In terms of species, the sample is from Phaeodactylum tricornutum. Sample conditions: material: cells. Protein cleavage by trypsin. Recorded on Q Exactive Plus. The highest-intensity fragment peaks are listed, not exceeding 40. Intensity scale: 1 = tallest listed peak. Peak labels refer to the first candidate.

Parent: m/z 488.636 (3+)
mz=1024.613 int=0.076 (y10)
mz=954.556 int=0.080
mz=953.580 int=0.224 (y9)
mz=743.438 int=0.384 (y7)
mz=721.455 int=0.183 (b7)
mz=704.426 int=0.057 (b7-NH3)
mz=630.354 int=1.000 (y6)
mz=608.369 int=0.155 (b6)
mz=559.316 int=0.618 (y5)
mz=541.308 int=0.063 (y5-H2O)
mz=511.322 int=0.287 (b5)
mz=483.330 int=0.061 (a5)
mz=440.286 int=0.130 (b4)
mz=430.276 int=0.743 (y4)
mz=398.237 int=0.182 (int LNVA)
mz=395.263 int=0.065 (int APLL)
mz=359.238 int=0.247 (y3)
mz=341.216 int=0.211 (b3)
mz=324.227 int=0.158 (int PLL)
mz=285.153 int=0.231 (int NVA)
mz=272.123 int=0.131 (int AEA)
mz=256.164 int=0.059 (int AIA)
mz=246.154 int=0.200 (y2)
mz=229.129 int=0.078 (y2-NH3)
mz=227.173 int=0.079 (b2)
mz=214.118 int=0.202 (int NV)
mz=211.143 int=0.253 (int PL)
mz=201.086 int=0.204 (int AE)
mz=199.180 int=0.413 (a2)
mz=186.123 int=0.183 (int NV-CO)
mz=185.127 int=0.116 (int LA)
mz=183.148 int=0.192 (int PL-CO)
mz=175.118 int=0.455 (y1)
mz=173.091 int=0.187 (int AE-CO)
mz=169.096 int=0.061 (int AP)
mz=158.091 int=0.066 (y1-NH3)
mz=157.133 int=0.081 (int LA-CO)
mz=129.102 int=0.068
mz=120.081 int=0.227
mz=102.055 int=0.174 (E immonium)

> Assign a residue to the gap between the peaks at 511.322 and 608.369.
The gap is 97.047, which matches proline (P), residue mass 97.053.

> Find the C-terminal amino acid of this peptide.
Arginine (R).

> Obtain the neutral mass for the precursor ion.
(m/z − 1.00728) × 3 = 1462.886 Da.

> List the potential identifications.
LLNVAPLLAEAIAR
Certainty: confident